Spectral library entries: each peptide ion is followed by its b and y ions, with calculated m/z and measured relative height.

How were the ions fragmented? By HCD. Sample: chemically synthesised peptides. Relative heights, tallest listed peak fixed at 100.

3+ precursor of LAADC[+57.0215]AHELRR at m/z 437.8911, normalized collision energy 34
175.119 42% <y1>
185.128 22% <b2>
222.656 2% <y3++>
256.166 1% <b3>
287.177 1% <y4++>
331.220 2% <y2>
355.706 8% <y5++>
391.225 8% <y6++>
444.304 7% <y3>
471.240 97% <y7++>
528.754 25% <y8++>
564.272 94% <y9++>
569.277 1% <b10++>
573.347 3% <y4>
599.791 100% <y10++>
710.406 3% <y5>
781.443 1% <y6>
868.362 1% <b8>
941.473 1% <y7>

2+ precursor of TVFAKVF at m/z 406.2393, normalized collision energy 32
166.086 25% <y1>
201.123 100% <b2>
265.155 21% <y2>
306.181 6% <y5++>
393.250 71% <y3>
464.287 41% <y4>
611.355 37% <y5>
646.392 2% <b6>
710.424 1% <y6>

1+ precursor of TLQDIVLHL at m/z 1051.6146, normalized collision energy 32
215.139 14% <b2>
269.161 100% <y2>
343.198 13% <b3>
382.245 36% <y3>
458.225 74% <b4>
481.313 20% <y4>
571.309 41% <b5>
594.397 8% <y5>
670.377 34% <b6>
709.424 5% <y6>
783.461 9% <b7>
920.520 14% <b8>

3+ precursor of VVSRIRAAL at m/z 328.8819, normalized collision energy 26
132.102 2% <y1>
199.144 1% <b2>
203.139 1% <y2>
274.176 1% <y3>
350.235 1% <y6++>
356.235 1% <b6++>
391.753 1% <b7++>
393.751 44% <y7++>
427.272 1% <b8++>
430.277 1% <y4>
442.277 1% <b4>
443.285 100% <y8++>
543.361 2% <y5>

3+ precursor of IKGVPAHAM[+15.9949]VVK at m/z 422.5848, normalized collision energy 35
147.113 38% <y1>
173.128 2% <y3++>
242.186 7% <b2>
246.181 10% <y2>
350.694 23% <y6++>
386.213 11% <y7++>
387.735 2% <b8++>
398.276 3% <b4>
434.739 100% <y8++>
461.252 8% <b9++>
484.273 4% <y9++>
492.285 6% <y4>
512.784 8% <y10++>
563.322 17% <y5>
576.832 19% <y11++>
700.381 16% <y6>
771.418 9% <y7>
868.471 27% <y8>

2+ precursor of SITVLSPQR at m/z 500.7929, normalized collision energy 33
175.119 35% <y1>
201.123 69% <b2>
244.135 7% <y4++>
302.171 20% <b3>
303.178 3% <y2>
400.230 24% <y3>
401.239 11% <b4>
487.262 66% <y4>
600.346 100% <y5>
601.356 25% <b6>
699.415 29% <y6>
800.462 77% <y7>

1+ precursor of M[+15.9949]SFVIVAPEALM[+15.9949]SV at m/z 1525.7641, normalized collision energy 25
235.075 1% <b2>
352.154 2% <y3>
382.143 3% <b3>
465.238 2% <y4>
481.212 8% <b4>
536.275 2% <y5>
594.296 8% <b5>
693.364 11% <b6>
762.370 100% <y7>
764.401 19% <b7>
833.407 48% <y8>
861.454 1% <b8>
932.476 10% <y9>
990.496 2% <b9>
1045.560 7% <y10>
1061.534 7% <b10>
1144.628 2% <y11>
1174.618 8% <b11>
1321.653 5% <b12>
1408.685 2% <b13>

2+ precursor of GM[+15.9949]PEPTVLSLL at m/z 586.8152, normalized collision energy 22
132.102 24% <y1>
205.064 94% <b2>
245.186 62% <y2>
332.218 40% <y3>
431.159 43% <b4>
445.302 64% <y4>
528.212 3% <b5>
544.370 7% <y5>
629.260 10% <b6>
645.418 2% <y6>
728.328 100% <b7>
742.471 55% <y7>
841.412 67% <b8>
928.444 74% <b9>
968.566 65% <y9>
1041.529 27% <b10>

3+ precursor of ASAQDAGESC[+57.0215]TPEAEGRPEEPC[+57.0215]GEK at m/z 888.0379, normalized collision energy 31
147.113 10% <y1>
159.076 31% <b2>
230.114 7% <b3>
276.155 3% <y2>
333.177 18% <y3>
358.172 14% <b4>
473.199 21% <b5>
473.203 21% <y8++>
493.208 7% <y4>
544.236 6% <b6>
579.764 9% <y10++>
590.260 65% <y5>
601.258 3% <b7>
644.285 6% <y11++>
679.804 12% <y12++>
719.303 11% <y6>
730.300 4% <b8>
744.325 6% <y13++>
792.852 98% <y14++>
843.375 36% <y15++>
923.391 30% <y16++>
945.398 23% <y8>
966.907 86% <y17++>
1031.428 29% <y18++>
1059.939 100% <y19++>
1095.457 55% <y20++>
1101.499 3% <y9>
1152.971 57% <y21++>
1158.521 22% <y10>
1175.463 3% <b12>
1217.000 6% <y22++>
1252.519 5% <y23++>
1287.563 9% <y11>
1358.600 12% <y12>
1487.643 5% <y13>
1584.696 48% <y14>
1685.744 6% <y15>
1845.774 2% <y16>

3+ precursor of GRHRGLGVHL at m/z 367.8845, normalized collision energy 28
132.102 19% <y1>
214.130 4% <b2>
254.149 2% <b4++>
269.161 14% <y2>
367.712 34% <b7++>
417.246 100% <b8++>
444.762 2% <y8++>
485.776 56% <b9++>
734.417 4% <b7>
833.485 5% <b8>

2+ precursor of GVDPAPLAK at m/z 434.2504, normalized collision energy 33
147.113 15% <y1>
157.097 57% <b2>
214.647 2% <y4++>
218.150 18% <y2>
250.166 2% <y5++>
272.124 12% <b3>
298.692 24% <y6++>
331.234 4% <y3>
356.205 2% <y7++>
428.287 100% <y4>
499.324 22% <y5>
596.377 89% <y6>
711.404 34% <y7>
721.388 2% <b8>

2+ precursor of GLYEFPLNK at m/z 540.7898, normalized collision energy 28
147.113 4% <y1>
171.113 22% <b2>
236.150 1% <y4++>
261.156 17% <y2>
309.684 2% <y5++>
334.176 17% <b3>
374.240 4% <y3>
455.737 23% <y7++>
463.219 7% <b4>
471.293 80% <y4>
512.279 1% <y8++>
610.287 2% <b5>
618.361 100% <y5>
707.340 1% <b6>
747.404 62% <y6>
820.424 1% <b7>
910.467 83% <y7>
934.467 1% <b8>

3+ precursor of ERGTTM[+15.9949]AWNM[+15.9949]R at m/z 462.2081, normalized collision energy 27
175.119 11% <y1>
218.602 1% <y3++>
286.151 2% <b2>
311.642 10% <y4++>
322.154 12% <y2>
343.172 2% <b3>
346.655 17% <b6++>
347.160 10% <y5++>
382.174 6% <b7++>
420.678 7% <y6++>
436.197 100% <y3>
444.220 11% <b4>
475.213 5% <b8++>
532.235 2% <b9++>
545.268 42% <b5>
622.277 75% <y4>
628.287 7% <y10++>
692.303 35% <b6>
693.314 78% <y5>
763.340 48% <b7>
840.349 3% <y6>
949.420 1% <b8>

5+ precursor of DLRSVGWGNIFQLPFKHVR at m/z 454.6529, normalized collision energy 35
175.119 26% <y1>
193.113 2% <b3++>
206.127 3% <y3++>
229.118 9% <b2>
236.629 2% <b4++>
261.826 5% <y6+++>
274.187 10% <y2>
286.164 3% <b5++>
314.674 1% <b6++>
342.207 1% <y8+++>
343.708 8% <y5++>
385.219 15% <b3>
391.229 4% <y9+++>
392.235 100% <y6++>
407.714 5% <b7++>
411.246 33% <y3>
428.924 2% <y10+++>
436.225 6% <b8++>
448.777 35% <y7++>
472.251 23% <b4>
493.246 7% <b9++>
512.806 24% <y8++>
539.341 27% <y4>
549.788 8% <b10++>
571.320 18% <b5>
586.340 56% <y9++>
628.341 43% <b6>
642.882 9% <y10++>
686.410 21% <y5>
699.904 3% <y11++>
728.415 11% <y12++>
783.462 93% <y6>
814.421 8% <b7>
871.442 15% <b8>
896.547 13% <y7>
985.485 21% <b9>
1024.605 6% <y8>
1098.569 2% <b10>
1171.673 2% <y9>